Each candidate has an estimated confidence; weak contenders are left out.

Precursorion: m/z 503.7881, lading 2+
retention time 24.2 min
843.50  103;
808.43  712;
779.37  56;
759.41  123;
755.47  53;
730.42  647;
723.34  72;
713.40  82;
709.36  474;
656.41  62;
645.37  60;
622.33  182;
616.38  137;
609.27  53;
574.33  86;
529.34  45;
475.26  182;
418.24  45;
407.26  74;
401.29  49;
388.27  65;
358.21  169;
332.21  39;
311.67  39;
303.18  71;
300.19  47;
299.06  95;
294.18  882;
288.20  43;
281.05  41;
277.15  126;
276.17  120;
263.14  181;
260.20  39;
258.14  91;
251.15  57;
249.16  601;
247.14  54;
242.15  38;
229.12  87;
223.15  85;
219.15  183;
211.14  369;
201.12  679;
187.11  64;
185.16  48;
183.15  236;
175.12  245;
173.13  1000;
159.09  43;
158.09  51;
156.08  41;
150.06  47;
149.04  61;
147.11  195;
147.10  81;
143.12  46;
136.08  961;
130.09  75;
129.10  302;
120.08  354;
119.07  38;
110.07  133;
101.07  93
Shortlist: {"YLNSQILR": "99%"}
Modifications: none
Formula: C45H75N13O13
Theoretical neutral mass: 1005.5607 Da
Precursor mass error: +0.9 ppm
Share of listed intensity explained: 27%
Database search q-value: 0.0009
Measured neutral mass: 1005.562 Da
Order not fixed by the main ion series: none
Fragment annotation:
843.50  103 = y7;
808.43  712 = ?;
779.37  56 = ?;
759.41  123 = ?;
755.47  53 = ?;
730.42  647 = y6;
723.34  72 = ?;
713.40  82 = ?;
709.36  474 = ?;
656.41  62 = ?;
645.37  60 = ?;
622.33  182 = ?;
616.38  137 = y5;
609.27  53 = ?;
574.33  86 = ?;
529.34  45 = y4;
475.26  182 = ?;
418.24  45 = ?;
407.26  74 = ?;
401.29  49 = y3;
388.27  65 = ?;
358.21  169 = ?;
332.21  39 = ?;
311.67  39 = ?;
303.18  71 = ?;
300.19  47 = ?;
299.06  95 = ?;
294.18  882 = ?;
288.20  43 = y2;
281.05  41 = ?;
277.15  126 = b2;
276.17  120 = ?;
263.14  181 = ?;
260.20  39 = ?;
258.14  91 = ?;
251.15  57 = ?;
249.16  601 = a2;
247.14  54 = ?;
242.15  38 = ?;
229.12  87 = ?;
223.15  85 = ?;
219.15  183 = ?;
211.14  369 = ?;
201.12  679 = ?;
187.11  64 = ?;
185.16  48 = ?;
183.15  236 = ?;
175.12  245 = y1;
173.13  1000 = ?;
159.09  43 = ?;
158.09  51 = y1-NH3;
156.08  41 = ?;
150.06  47 = ?;
149.04  61 = ?;
147.11  195 = ?;
147.10  81 = ?;
143.12  46 = ?;
136.08  961 = immonium Y;
130.09  75 = ?;
129.10  302 = ?;
120.08  354 = ?;
119.07  38 = ?;
110.07  133 = ?;
101.07  93 = immonium Q

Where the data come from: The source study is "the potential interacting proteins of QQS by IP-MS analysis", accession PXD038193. Organism: Arabidopsis thaliana. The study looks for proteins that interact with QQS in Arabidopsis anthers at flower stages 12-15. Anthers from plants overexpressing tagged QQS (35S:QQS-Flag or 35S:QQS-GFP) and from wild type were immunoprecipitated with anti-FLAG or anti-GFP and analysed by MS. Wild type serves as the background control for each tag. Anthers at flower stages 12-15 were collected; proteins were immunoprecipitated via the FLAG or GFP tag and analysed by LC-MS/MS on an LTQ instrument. Experimental condition: material: anthers; time: flower stage 12-15; genotype: QQS overexpression (35S:QQS-GFP); extract: anti-GFP immunoprecipitation. The protease used was trypsin. Spectra from LTQ, fragmentation method HCD.